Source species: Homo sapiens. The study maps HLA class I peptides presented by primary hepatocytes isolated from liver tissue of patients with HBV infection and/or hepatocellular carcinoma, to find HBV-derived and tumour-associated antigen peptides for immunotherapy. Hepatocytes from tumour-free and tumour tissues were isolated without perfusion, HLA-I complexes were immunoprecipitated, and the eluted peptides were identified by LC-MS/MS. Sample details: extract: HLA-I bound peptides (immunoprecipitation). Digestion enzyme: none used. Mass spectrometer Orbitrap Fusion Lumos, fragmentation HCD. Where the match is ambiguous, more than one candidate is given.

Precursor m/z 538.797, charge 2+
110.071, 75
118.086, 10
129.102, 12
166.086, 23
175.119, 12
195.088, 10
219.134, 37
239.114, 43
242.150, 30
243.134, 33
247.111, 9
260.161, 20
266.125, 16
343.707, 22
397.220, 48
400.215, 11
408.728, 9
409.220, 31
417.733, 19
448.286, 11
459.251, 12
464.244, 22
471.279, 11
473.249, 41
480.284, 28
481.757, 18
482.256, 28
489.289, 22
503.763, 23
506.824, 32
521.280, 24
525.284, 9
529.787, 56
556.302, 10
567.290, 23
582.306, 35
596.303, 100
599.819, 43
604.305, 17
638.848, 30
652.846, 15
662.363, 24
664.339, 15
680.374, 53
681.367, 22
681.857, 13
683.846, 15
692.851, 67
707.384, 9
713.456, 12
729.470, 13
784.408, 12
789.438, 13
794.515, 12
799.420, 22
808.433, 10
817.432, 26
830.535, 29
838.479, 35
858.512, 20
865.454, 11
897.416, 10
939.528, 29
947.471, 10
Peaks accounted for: y2 +QL 260.161, y3 +H 397.220, y7 838.479, y8 +T 939.528, b2 +HT 239.114, b5 +TQV 567.290, b6 +I 680.374, b7 +H 817.432, b7^2+ 409.220, b8^2+ +Q 473.249, y2-H2O 242.150, y2-NH3 243.134, b6-H2O 662.363, b7-H2O 799.420, b7-H2O^2+ 400.215, b8-H2O^2+ 464.244, a7 789.438, precursor-H2O^2+ 529.787, H immonium 110.071
Sequence: HTTQVIHQL - 99%
Monoisotopic mass: 1075.5774 Da | Matched intensity: 41% | Backbone bonds with an ion: 6 of 8 | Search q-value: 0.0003 | Protein: Unconventional myosin-XVI (MYO16, Q9Y6X6) | Position in protein: 1780-1788 | Organism: Homo sapiens | Measured neutral mass: 1075.579 Da | Order not fixed by the main ion series: T3-V5